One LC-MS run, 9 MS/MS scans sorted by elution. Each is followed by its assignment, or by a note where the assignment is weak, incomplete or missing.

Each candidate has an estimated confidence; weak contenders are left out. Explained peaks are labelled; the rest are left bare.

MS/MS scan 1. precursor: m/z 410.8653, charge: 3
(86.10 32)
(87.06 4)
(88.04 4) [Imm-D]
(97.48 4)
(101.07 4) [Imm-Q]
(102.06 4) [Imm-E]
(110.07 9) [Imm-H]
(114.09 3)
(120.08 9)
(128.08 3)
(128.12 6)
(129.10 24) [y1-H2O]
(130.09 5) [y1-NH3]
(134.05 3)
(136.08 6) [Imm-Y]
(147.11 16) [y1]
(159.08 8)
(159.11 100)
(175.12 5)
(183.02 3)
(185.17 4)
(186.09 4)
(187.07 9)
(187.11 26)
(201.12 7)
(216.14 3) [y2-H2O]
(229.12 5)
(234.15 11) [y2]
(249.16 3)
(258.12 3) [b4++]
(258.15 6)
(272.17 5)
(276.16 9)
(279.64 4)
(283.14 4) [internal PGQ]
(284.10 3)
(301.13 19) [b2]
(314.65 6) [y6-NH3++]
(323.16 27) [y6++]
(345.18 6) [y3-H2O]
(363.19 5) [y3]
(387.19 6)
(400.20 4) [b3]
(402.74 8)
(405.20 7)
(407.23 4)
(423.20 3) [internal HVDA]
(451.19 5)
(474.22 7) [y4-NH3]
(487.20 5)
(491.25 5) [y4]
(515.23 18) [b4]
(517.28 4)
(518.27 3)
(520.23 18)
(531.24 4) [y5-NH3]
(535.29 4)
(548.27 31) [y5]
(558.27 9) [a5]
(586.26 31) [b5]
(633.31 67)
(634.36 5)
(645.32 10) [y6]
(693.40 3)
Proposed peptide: YHVDAPGQESK (0.99)
Share of listed intensity explained: 41% | Bond coverage: 9 of 10 | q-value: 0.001 | Termini: one end was not made by the enzyme

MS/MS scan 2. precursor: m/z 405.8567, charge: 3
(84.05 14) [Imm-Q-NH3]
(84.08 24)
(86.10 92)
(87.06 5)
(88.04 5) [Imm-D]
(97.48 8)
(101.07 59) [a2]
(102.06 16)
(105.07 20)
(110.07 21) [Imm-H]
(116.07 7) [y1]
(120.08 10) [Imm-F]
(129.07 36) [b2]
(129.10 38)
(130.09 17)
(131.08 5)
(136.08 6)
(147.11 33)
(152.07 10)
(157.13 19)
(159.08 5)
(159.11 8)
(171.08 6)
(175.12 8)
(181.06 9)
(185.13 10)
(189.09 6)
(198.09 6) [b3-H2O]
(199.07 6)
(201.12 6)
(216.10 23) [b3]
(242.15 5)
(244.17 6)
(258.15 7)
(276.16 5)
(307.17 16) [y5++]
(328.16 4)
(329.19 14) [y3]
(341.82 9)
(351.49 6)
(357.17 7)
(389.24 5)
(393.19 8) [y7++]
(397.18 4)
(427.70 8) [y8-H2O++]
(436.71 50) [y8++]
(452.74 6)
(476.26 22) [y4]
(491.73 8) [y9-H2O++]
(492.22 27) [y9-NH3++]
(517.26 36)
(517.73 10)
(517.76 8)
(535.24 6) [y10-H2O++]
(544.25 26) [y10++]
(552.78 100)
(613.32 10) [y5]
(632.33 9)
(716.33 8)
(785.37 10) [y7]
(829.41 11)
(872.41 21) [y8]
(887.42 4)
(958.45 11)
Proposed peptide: GASQSGDHFGRP (0.99)
Share of listed intensity explained: 40% | Bond coverage: 8 of 11 | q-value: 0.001 | Termini: one end was not made by the enzyme

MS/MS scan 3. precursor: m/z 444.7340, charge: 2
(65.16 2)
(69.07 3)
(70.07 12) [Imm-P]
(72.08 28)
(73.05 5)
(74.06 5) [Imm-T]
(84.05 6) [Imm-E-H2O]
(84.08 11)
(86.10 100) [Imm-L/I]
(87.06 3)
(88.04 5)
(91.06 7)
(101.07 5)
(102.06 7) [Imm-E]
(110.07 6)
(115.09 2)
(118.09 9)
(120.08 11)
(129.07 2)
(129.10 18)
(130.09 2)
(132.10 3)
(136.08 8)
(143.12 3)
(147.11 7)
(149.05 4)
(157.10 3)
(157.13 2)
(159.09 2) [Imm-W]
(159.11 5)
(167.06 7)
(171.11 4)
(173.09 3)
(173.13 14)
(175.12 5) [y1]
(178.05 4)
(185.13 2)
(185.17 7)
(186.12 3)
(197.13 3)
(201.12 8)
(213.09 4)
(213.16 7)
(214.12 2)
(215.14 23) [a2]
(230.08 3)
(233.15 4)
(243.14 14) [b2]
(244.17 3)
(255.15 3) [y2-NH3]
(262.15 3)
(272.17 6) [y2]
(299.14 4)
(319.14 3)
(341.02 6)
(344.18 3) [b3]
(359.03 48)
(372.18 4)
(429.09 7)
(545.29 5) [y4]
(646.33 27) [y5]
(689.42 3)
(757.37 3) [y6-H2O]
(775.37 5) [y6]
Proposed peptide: IETSWPR (0.95)
Share of listed intensity explained: 42% | Bond coverage: 5 of 6 | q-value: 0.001 | Termini: one end was not made by the enzyme

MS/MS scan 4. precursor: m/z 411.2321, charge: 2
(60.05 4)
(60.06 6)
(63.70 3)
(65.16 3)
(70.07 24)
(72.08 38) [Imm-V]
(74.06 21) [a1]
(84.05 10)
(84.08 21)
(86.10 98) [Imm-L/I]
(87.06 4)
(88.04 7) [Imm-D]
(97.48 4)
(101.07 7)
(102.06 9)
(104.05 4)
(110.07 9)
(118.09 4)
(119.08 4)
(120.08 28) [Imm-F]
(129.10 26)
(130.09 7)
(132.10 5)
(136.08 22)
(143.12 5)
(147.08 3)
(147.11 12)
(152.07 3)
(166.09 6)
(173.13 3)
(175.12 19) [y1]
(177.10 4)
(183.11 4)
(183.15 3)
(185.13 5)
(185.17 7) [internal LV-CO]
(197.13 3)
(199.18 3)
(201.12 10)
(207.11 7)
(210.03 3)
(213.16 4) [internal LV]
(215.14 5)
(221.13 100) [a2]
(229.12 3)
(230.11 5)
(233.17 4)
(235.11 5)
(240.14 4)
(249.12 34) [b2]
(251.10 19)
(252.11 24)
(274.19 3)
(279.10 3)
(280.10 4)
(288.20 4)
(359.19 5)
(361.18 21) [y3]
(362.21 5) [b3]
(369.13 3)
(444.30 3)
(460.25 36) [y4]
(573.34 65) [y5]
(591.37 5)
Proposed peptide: TFLVADR (0.80)

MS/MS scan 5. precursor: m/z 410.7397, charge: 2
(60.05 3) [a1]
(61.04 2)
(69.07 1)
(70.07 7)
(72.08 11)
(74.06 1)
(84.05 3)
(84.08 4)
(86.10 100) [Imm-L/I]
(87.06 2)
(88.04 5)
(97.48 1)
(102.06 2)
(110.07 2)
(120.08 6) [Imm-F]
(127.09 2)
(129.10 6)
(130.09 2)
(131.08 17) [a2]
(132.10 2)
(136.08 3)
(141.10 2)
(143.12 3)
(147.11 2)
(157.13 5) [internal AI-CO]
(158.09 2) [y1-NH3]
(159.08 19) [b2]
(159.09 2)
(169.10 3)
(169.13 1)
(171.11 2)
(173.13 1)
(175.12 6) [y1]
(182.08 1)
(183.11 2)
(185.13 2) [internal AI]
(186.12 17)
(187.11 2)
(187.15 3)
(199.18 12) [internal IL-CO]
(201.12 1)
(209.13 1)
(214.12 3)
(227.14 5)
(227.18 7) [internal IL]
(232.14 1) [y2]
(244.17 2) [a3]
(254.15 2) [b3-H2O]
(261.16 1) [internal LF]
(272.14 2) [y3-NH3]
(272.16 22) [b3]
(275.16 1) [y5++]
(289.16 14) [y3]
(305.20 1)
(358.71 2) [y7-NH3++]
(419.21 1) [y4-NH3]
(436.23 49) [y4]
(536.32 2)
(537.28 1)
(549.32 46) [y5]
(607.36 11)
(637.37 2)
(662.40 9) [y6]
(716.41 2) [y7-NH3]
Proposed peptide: SAILFGGR (0.99)
Share of listed intensity explained: 73% | Bond coverage: 6 of 7 | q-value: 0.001 | Termini: one end was not made by the enzyme

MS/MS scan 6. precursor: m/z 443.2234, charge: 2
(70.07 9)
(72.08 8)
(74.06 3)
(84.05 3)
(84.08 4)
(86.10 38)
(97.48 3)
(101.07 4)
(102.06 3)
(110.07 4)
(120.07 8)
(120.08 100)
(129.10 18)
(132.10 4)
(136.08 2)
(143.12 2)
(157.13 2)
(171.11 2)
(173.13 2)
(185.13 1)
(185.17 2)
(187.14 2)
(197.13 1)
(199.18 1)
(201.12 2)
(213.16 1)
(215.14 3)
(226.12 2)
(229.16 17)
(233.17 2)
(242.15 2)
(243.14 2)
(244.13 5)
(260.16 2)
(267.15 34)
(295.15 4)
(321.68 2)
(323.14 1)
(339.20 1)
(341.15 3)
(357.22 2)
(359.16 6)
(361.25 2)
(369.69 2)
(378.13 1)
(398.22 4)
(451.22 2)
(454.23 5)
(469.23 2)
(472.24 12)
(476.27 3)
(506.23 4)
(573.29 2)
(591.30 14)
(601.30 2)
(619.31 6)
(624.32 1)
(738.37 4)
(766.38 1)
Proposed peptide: no confident match

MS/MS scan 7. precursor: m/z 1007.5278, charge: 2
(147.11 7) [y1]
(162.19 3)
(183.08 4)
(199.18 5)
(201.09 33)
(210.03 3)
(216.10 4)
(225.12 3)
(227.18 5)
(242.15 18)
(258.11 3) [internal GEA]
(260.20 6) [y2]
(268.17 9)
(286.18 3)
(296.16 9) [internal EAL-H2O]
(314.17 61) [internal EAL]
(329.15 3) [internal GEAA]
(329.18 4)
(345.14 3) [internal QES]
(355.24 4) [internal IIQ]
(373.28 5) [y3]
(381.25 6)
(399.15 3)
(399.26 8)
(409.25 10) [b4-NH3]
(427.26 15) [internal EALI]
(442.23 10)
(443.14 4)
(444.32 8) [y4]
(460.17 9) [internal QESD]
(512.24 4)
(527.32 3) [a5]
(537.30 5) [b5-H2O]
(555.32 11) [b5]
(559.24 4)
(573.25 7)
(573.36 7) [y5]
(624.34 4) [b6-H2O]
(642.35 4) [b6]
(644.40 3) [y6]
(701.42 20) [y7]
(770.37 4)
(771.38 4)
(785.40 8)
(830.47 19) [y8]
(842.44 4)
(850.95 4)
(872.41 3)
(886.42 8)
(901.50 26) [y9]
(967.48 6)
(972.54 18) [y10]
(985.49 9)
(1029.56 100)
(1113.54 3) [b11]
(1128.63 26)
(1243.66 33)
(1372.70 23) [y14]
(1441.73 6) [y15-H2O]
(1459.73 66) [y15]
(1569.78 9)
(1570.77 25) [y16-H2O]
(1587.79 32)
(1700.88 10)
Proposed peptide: AIIQESDVGEAAEGAEALIK (0.70)

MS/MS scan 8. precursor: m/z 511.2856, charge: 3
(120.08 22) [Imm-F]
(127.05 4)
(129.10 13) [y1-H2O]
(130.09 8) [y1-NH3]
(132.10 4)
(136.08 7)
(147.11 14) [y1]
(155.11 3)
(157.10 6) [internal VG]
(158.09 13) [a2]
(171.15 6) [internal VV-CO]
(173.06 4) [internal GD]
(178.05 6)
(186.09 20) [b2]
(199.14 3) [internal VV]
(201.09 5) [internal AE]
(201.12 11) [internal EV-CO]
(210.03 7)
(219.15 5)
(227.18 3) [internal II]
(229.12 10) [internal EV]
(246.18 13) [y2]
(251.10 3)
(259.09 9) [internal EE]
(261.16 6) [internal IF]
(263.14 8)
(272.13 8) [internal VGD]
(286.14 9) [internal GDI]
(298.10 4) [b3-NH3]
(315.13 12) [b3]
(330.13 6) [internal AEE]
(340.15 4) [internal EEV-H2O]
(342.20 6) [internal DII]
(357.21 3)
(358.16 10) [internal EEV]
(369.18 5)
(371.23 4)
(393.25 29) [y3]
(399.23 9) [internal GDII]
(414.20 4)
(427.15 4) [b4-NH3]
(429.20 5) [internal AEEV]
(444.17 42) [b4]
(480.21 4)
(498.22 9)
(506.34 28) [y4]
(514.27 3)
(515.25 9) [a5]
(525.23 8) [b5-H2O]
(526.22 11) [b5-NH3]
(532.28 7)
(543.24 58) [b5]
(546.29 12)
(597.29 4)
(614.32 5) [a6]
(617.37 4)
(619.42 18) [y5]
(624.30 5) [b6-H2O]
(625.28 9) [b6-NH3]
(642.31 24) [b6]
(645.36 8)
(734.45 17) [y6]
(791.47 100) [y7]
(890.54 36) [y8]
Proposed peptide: NAEEVVVGDIIFVK (0.99)
Share of listed intensity explained: 85% | Bond coverage: 12 of 13 | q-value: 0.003 | Termini: one end was not made by the enzyme

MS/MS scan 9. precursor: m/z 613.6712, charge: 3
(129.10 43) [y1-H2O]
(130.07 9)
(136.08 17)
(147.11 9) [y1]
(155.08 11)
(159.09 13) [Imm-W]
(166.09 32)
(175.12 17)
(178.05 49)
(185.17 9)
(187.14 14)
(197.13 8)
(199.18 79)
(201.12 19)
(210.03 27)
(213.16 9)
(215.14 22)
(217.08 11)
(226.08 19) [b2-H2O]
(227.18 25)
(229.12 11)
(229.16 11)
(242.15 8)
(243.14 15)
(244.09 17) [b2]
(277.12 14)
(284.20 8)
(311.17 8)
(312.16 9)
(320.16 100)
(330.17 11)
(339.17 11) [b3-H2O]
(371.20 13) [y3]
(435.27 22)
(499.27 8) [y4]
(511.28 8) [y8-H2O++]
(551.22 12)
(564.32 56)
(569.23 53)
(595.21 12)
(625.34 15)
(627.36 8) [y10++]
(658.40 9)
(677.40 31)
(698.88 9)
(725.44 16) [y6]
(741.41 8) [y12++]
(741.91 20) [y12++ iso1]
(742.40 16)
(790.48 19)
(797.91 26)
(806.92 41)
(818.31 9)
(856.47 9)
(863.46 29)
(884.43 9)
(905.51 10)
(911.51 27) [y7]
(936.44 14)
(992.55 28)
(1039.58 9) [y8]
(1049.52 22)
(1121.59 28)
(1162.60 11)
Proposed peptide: ENIDITLQWLIQHSK picked at isotope +1 (0.90)
Share of listed intensity explained: 18% | Bond coverage: 9 of 14 | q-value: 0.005

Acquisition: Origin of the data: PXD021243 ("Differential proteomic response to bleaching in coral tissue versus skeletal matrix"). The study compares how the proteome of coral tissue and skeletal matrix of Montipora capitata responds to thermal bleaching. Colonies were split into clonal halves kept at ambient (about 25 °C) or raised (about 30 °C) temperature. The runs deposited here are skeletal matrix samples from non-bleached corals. Conditions of this sample: organism: Montipora capitata; material: skeletal matrix; treatment: non-bleached. Protease: trypsin. Instrument: Q Exactive (fragmentation by HCD).